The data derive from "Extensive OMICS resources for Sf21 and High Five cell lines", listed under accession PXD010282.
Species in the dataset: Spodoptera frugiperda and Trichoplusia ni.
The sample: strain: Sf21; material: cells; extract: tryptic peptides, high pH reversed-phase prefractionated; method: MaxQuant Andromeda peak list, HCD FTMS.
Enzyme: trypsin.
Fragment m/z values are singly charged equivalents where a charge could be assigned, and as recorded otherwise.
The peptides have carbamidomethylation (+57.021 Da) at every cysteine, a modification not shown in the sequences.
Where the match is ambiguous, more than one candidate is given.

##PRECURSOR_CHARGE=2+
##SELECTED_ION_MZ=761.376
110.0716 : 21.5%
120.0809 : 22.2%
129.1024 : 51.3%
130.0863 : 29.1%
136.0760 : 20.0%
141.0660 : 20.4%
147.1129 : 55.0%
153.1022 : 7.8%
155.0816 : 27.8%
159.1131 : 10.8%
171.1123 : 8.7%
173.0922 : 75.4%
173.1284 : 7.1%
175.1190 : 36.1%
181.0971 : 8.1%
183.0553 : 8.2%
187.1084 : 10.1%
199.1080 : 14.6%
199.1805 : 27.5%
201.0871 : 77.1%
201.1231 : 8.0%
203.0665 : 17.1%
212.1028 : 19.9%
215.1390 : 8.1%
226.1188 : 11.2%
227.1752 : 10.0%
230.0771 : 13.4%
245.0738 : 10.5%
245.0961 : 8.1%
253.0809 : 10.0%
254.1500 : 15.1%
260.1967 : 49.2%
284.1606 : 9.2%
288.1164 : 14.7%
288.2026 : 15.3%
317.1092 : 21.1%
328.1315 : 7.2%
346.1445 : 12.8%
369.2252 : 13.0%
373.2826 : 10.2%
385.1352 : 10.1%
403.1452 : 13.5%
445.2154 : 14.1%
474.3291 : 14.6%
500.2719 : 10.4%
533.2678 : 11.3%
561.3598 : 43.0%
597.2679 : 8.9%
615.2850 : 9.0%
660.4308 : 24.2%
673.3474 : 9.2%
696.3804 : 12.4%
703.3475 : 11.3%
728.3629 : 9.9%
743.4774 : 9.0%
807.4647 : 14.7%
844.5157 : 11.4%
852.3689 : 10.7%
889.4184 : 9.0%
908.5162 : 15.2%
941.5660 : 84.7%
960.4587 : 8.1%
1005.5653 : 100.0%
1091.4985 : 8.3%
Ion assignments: 129.1024 (y1-H2O); 130.0863 (y1-NH3); 147.1129 (y1); 159.1131 (internal VS-CO); 171.1123 (internal PT-CO); 173.0922 (a2); 181.0971 (internal PT-H2O); 187.1084 (internal VS); 199.1080 (internal PT); 199.1805 (internal IL-CO); 201.0871 (b2); 203.0665 (internal SD); 212.1028 (internal NP); 215.1390 (internal TI); 227.1752 (internal IL); 230.0771 (internal DN); 260.1967 (y2); 288.1164 (b3); 317.1092 (internal SDN); 328.1315 (internal PTM[Oxidation]-H2O); 346.1445 (internal PTM[Oxidation]); 373.2826 (y3); 385.1352 (b4-H2O); 403.1452 (b4); 474.3291 (y4); 561.3598 (y5); 660.4308 (y6); 807.4647 (y7); 844.5157 (y8-CH4SO); 908.5162 (y8); 941.5660 (y9-CH4SO); 1005.5653 (y9)
Suggested sequence: AESDNPTM[Oxidation]VSTILK, confident, 99%
Formula: C63H108N16O25S; Matched intensity: 68%; Backbone bonds with an ion: 12 of 13; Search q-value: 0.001; Species: Spodoptera frugiperda; Order not fixed by the main ion series: A1-E2